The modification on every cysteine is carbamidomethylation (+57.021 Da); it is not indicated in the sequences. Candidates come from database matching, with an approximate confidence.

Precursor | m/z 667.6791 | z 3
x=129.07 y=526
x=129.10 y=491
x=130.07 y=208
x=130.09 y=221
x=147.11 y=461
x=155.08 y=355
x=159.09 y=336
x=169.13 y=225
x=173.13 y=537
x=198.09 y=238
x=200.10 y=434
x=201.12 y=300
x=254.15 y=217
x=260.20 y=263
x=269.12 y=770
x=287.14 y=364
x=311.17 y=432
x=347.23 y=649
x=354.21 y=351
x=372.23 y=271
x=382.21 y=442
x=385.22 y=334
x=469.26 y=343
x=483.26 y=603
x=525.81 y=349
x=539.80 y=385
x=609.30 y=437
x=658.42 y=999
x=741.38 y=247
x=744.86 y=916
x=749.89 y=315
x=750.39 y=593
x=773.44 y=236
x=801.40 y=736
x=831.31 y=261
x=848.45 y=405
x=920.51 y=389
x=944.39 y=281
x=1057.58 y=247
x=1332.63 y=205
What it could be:
1. AGASIIGVN(+0.98)CHFDPTISLK: 99%
Modified residues: deamidation on N9 | Formula: C88H141N23O28S | Cleavages seen: 14 of 18 | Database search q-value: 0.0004 | Precursor neutral mass: 2000.015 Da | Stretches of unproven order: A1-G2, G7-V8, P14-I16
Labelled peaks:
x=129.07 y=526 = b2
x=129.10 y=491 = y1-H2O
x=130.07 y=208 = unassigned
x=130.09 y=221 = y1-NH3
x=147.11 y=461 = y1
x=155.08 y=355 = unassigned
x=159.09 y=336 = unassigned
x=169.13 y=225 = unassigned
x=173.13 y=537 = int. SI-CO
x=198.09 y=238 = unassigned
x=200.10 y=434 = b3
x=201.12 y=300 = int. SI
x=254.15 y=217 = unassigned
x=260.20 y=263 = y2
x=269.12 y=770 = b4-H2O
x=287.14 y=364 = b4
x=311.17 y=432 = unassigned
x=347.23 y=649 = y3
x=354.21 y=351 = unassigned
x=372.23 y=271 = unassigned
x=382.21 y=442 = b5-H2O
x=385.22 y=334 = unassigned
x=469.26 y=343 = unassigned
x=483.26 y=603 = unassigned
x=525.81 y=349 = unassigned
x=539.80 y=385 = unassigned
x=609.30 y=437 = y10++
x=658.42 y=999 = y6
x=741.38 y=247 = unassigned
x=744.86 y=916 = y13++
x=749.89 y=315 = unassigned
x=750.39 y=593 = unassigned
x=773.44 y=236 = y7
x=801.40 y=736 = y14++
x=831.31 y=261 = unassigned
x=848.45 y=405 = unassigned
x=920.51 y=389 = y8
x=944.39 y=281 = unassigned
x=1057.58 y=247 = y9
x=1332.63 y=205 = y11

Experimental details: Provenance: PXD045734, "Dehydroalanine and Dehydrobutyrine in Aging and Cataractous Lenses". The sample was taken from Homo sapiens. The sample: material: lens fiber cells; extract: urea-insoluble fraction; lens region: outer nucleus. enzyme=trypsin. The spectra come from Q Exactive, and fragmentation was by HCD.